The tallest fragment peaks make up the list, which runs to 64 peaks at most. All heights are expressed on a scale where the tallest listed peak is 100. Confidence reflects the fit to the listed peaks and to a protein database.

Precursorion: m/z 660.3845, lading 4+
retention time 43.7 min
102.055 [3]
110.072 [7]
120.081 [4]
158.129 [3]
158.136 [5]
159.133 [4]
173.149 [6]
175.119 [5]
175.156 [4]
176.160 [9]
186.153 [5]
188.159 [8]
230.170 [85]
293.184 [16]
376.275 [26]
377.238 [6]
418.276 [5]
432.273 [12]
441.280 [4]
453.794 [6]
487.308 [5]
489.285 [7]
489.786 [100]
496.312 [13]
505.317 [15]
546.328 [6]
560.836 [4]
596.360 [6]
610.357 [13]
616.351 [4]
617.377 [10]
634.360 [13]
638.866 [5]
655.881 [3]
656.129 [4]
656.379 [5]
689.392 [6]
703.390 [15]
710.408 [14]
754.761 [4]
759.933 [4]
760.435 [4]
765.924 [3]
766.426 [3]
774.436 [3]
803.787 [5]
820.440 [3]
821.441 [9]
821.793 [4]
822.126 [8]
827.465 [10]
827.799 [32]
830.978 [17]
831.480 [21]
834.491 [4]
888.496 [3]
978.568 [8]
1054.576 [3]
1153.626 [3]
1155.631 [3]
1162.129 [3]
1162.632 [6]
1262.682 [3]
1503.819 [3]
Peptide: (tmt)-FK(tmt)EDLQGELEK(tmt)EEK(tmt) (prob. 0.99)
Modifications: a TMT 6/10/11-plex tag on the N-terminus, a TMT 6/10/11-plex tag on K2, a TMT 6/10/11-plex tag on K11 and a TMT 6/10/11-plex tag on K14; Theoretical neutral mass: 2637.5037 Da; Precursor error: +2.0 ppm; Explained intensity: 68%; Cleavages seen: 12 of 13; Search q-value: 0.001; From protein: E3 ubiquitin-protein ligase TRIM7 (Trim7, Q923T7); Residues: 327-340; Species: Mus musculus; Measured neutral mass: 2637.509 Da
What each peak is:
102.055 [3] = immonium E
110.072 [7] = n/a
120.081 [4] = immonium F
158.129 [3] = n/a
158.136 [5] = n/a
159.133 [4] = n/a
173.149 [6] = n/a
175.119 [5] = n/a
175.156 [4] = n/a
176.160 [9] = n/a
186.153 [5] = n/a
188.159 [8] = n/a
230.170 [85] = intact tag
293.184 [16] = n/a
376.275 [26] = y1
377.238 [6] = b1
418.276 [5] = n/a
432.273 [12] = b3++
441.280 [4] = n/a
453.794 [6] = n/a
487.308 [5] = y2-H2O
489.285 [7] = n/a
489.786 [100] = b4++
496.312 [13] = y4++
505.317 [15] = y2
546.328 [6] = b5++
560.836 [4] = y5++
596.360 [6] = n/a
610.357 [13] = b6++
616.351 [4] = y3-H2O
617.377 [10] = y6++
634.360 [13] = y3
638.866 [5] = b7++
655.881 [3] = precursor-H2O++++
656.129 [4] = precursor-NH3++++
656.379 [5] = precursor-NH3++++ isotope
689.392 [6] = n/a
703.390 [15] = b8++
710.408 [14] = y8++
754.761 [4] = y13+++
759.933 [4] = b9++
760.435 [4] = b9++ isotope
765.924 [3] = y9-NH3++
766.426 [3] = y9-NH3++ isotope
774.436 [3] = y9++
803.787 [5] = n/a
820.440 [3] = n/a
821.441 [9] = n/a
821.793 [4] = n/a
822.126 [8] = n/a
827.465 [10] = n/a
827.799 [32] = n/a
830.978 [17] = y10++
831.480 [21] = y10++ isotope
834.491 [4] = n/a
888.496 [3] = y11++
978.568 [8] = b4
1054.576 [3] = n/a
1153.626 [3] = n/a
1155.631 [3] = n/a
1162.129 [3] = n/a
1162.632 [6] = n/a
1262.682 [3] = n/a
1503.819 [3] = n/a

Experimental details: Taxon: Mus musculus. Conditions of this sample: strain: C57BL/6 background; material: tibialis anterior muscle; health: mixed: healthy and Duchenne muscular dystrophy models; multiplexed genotypes: wild type, mdx, mdx52 (3 mice each); fraction: IEF fraction 51. The enzyme used for digestion was trypsin. Instrument and fragmentation method: Q Exactive, HCD.